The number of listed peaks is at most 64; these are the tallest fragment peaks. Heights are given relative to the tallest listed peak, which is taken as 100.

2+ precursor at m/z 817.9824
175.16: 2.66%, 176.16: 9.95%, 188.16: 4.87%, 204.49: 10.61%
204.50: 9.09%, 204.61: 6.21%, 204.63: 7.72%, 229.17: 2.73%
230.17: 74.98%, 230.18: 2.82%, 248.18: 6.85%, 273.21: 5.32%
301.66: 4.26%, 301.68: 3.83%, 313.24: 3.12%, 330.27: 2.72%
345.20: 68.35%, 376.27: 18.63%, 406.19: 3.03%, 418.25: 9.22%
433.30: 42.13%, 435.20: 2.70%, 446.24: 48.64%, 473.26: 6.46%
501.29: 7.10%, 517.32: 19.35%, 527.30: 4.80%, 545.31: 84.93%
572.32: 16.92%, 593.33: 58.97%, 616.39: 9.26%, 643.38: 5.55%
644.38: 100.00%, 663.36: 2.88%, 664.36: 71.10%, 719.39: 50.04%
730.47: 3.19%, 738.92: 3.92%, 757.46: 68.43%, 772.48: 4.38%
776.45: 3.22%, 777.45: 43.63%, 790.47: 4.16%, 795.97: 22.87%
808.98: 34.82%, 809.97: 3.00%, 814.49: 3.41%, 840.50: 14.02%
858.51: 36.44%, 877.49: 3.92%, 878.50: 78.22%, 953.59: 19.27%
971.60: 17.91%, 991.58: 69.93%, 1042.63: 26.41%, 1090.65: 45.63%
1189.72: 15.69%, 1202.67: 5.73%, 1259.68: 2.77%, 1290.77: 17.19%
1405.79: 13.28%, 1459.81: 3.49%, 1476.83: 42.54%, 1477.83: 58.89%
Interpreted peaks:
whole tag: 230.17
b1: 345.20
y1: 376.27
a2: 418.25
y2: 433.30
b2: 446.24
a3: 517.32
b3-H2O: 527.30
b3: 545.31
y3: 593.33
a4: 616.39
b4: 644.38
y4: 664.36
b5: 757.46
y5: 777.45
prec-H2O²⁺: 808.98
b6-H2O: 840.50
b6: 858.51
y6: 878.50
b7-H2O: 953.59
b7: 971.60
y7: 991.58
b8: 1042.63
y8: 1090.65
y9: 1189.72
b9: 1202.67
b10: 1259.68
y10: 1290.77
Plausible peptides:
  [TMT6plex]-DTVVLTLAC[Carbamidomethyl]GK[TMT6plex] [secure]
Modified residues: a TMT 6/10/11-plex tag on the N-terminus, carbamidomethylation on C9 and a TMT 6/10/11-plex tag on K11 | Molecular formula: C66[13C]8H129N15[15N]2O21S | Calculated mass: 1633.9479 Da | Share of listed intensity explained: 76% | Bonds covered: 10 of 10 | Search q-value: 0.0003 | Measured neutral mass: 1633.950 Da | Stretches of unproven order: none

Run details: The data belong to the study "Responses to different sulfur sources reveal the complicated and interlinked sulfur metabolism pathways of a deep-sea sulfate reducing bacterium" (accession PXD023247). In terms of species, the sample is from Oceanidesulfovibrio marinus. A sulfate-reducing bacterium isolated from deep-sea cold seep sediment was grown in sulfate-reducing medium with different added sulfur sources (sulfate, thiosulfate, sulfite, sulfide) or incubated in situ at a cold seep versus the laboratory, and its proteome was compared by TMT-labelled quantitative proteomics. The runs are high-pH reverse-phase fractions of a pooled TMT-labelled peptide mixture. Recorded for this sample: run type: fraction series; strain: CS1; material: cells. Proteins were proteolysed with trypsin. Data were collected with HCD fragmentation on Q Exactive Plus.